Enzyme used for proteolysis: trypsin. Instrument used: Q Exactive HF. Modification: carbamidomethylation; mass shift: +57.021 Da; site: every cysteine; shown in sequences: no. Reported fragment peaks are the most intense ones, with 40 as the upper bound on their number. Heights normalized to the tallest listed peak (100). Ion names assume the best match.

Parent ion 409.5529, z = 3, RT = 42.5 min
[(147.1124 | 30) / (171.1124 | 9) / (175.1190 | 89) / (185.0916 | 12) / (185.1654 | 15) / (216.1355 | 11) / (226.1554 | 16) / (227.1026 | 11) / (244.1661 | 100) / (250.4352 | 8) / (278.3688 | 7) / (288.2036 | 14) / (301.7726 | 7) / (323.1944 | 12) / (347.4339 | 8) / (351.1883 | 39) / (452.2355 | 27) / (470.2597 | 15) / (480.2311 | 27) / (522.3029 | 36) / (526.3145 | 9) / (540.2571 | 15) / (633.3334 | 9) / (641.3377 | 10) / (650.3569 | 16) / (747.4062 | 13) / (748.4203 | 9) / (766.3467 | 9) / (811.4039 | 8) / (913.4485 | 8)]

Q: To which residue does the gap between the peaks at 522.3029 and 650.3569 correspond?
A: The distance between the peaks is 128.0540, which fits the residue mass of glutamine (Q), 128.0586.

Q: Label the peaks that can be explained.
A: 175.1190 y1 +R, 288.2036 y2 +I, 522.3029 y4 +SF, 650.3569 y5 +Q, 351.1883 b3 +RGH, 480.2311 b4 +E, 633.3334 y5-NH3, 323.1944 a3, 452.2355 a4, 227.1026 int(EP)

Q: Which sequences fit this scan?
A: RGHEPQSFIR (prob. 99%)

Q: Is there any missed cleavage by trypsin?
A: 1 missed, following R1.